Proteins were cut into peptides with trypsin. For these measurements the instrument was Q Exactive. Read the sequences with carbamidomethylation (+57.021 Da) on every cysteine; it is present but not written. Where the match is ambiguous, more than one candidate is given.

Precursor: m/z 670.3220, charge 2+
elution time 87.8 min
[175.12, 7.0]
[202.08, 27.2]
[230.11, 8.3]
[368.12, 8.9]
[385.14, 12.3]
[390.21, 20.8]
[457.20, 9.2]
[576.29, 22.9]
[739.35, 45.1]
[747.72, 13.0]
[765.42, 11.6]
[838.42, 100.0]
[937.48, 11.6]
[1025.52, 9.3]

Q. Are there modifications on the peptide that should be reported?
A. The answer is no.

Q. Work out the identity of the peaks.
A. 175.12 -> y1, 390.21 -> y4, 576.29 -> y5, 739.35 -> y6, 838.42 -> y7, 937.48 -> y8, 202.08 -> b2, 385.14 -> b4-H2O

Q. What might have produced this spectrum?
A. SNNSVVYWGTGR 99%

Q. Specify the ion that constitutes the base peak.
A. m/z 838.42 is y7: the last 7 residues (VYWGTGR), charge 1+.

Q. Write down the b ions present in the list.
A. b2.